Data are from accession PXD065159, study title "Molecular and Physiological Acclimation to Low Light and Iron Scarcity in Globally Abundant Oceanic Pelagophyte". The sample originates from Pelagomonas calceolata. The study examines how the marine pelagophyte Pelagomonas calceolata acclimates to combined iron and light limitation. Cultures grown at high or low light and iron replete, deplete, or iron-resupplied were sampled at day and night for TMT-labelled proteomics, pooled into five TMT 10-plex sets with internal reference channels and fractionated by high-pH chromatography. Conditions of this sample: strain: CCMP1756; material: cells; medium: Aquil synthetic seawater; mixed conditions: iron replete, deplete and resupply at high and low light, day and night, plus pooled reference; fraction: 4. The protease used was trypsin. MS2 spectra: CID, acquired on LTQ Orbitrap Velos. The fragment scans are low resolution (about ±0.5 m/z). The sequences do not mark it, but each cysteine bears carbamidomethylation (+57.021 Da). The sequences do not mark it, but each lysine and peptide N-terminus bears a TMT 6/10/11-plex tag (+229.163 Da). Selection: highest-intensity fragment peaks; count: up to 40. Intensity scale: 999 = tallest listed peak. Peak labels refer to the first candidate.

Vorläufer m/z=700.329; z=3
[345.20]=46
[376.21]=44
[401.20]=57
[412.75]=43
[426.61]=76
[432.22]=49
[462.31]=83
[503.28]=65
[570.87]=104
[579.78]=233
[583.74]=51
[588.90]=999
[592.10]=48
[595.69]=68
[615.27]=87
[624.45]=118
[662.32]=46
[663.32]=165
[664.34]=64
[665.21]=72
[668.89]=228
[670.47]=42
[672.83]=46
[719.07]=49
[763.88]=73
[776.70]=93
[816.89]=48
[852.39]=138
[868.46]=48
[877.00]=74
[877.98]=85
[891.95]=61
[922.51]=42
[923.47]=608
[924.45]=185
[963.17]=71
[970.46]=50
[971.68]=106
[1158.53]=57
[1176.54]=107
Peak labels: 432.22 (y3+), 503.28 (y4+), 663.32 (y5+), 1176.54 (y10+), 588.90 (y10++), 624.45 (y11++), 852.39 (b5+), 923.47 (b6+), 462.31 (b6++), 662.32 (b10++), 719.07 (b11++), 963.17 (b15++), 1158.53 (y10-H2O+), 579.78 (y10-H2O++), 615.27 (y11-H2O++), 664.34 (y5+ isotope), 924.45 (b6+ isotope)
Top candidate: AICDYAPTSDLCAQER
Certainty: high
Lower-ranked matches: none
PTMs: only the fixed ones
Share of listed intensity explained: 66%
Bond coverage: 7 of 15
From protein: Uncharacterized protein (PCAL00307_LOCUS3021, A0A7S4E3E3)
Position in protein: 67-82
Protein's organism: Pelagomonas calceolata
Cleavage: one end was not made by the enzyme